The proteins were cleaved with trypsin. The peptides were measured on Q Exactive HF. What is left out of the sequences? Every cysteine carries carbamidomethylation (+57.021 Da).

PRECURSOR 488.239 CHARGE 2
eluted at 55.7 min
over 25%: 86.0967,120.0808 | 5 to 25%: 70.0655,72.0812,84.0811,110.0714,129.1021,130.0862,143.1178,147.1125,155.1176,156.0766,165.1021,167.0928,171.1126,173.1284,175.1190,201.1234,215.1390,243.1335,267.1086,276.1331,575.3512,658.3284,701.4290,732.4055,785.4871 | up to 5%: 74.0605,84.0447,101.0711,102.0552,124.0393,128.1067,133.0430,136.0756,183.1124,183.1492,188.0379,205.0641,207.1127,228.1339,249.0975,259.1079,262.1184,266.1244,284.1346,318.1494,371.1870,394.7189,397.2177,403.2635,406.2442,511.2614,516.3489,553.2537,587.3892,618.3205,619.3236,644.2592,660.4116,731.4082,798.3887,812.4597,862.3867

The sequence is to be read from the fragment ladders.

Precursor m/z = 488.239, charge = 2+, neutral mass = 974.463 Da.

y-ion ladder, read starting at the C-terminus, from H2O plus a proton (19.018):
y1 156.0766: +137.0588 = H
y2 284.1346: +128.0580 = Q
y3 397.2177: +113.0831 = L/I
y4 511.2614: +114.0437 = N
y5 658.3284: +147.0670 = F
y7 862.3867: +204.0583 = possibly G + M(+15.99) (order not shown)
Difference between MH+ and the last y ion: 113.08 = L/I

b-ion series, N-terminus onward, starting at 1.007 (a proton):
b2 171.1126: +170.1053 = possibly A + V, or G + L/I (order not shown)
b3 318.1494: +147.0368 = M(+15.99)

From b 171.1126, y 862.3867 and the neutral mass: 57.02 = G

The peptide LGM(ox)FNIQH is the match, with a theoretical mass of 974.464 Da. The ladders do not distinguish L from I.

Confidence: 0.99
Fragment matches: [(86.10, "immonium L/I"), (120.08, "immonium F"), (156.08, "y(1)"), (110.07, "immonium H"), (143.12, "a(2)"), (171.11, "b(2)"), (267.11, "y(2)-NH3"), (658.33, "y(5)"), (284.13, "y(2)"), (511.26, "y(4)"), (84.04, "immonium Q-NH3"), (205.06, "internal GM(ox)"), (101.07, "immonium Q"), (397.22, "y(3)"), (266.12, "y(2)-H2O"), (262.12, "internal FN"), (318.15, "b(3)"), (228.13, "internal NI"), (862.39, "y(7)"), (798.39, "y(7)-CH4SO")]